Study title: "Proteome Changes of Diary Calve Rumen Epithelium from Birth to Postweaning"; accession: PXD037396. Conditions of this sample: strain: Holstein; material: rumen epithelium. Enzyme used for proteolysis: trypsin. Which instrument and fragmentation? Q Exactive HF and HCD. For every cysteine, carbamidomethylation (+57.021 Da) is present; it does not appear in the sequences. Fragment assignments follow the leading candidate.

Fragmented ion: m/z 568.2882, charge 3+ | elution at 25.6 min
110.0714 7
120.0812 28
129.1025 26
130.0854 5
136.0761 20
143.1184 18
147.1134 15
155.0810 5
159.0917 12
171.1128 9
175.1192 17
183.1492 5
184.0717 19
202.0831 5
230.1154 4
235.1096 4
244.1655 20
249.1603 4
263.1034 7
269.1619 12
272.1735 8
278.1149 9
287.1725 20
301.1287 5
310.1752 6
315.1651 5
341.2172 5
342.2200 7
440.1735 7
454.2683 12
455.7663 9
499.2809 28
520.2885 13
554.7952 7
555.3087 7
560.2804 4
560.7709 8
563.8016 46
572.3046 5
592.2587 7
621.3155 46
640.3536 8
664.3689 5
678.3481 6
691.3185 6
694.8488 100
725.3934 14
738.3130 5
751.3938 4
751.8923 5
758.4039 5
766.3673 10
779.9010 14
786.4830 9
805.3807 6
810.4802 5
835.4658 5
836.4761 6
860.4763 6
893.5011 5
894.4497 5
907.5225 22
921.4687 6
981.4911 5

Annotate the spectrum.
175.1192,y1
272.1735,y2
455.7663,y8^2+
499.2809,y9^2+
563.8016,y10^2+
621.3155,y11^2+
694.8488,y12^2+
751.3938,y13^2+
779.9010,y14^2+
202.0831,b3
315.1651,b4
640.3536,y5-17
836.4761,y7-17
893.5011,y8-17
554.7952,y10-18^2+
184.0717,b3-18
287.1725,a4
143.1184,internal GI-28
155.0810,internal GP
171.1128,internal GI
230.1154,internal QT
235.1096,internal FD-28
263.1034,internal FD
120.0812,immonium F
751.8923,y13^2+ M+1

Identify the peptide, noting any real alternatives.
GSGIFDESGPVQTRPR
Reliability: secure
Could also be: none in contention

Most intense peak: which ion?
The peak at m/z 694.8488 is the ion y12^2+, which here means the last 12 residues (FDESGPVQTRPR), charge 2+.

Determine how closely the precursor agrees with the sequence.
m/z (calc) = 568.2884; error = -0.4 ppm.

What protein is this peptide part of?
Jupiter microtubule associated homolog 2 (JPT2, A0AAA9SSJ4), residues 92 to 107.

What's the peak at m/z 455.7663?
The peak at m/z 455.7663 comes from y8^2+, that is, the last 8 residues (GPVQTRPR), charge 2+.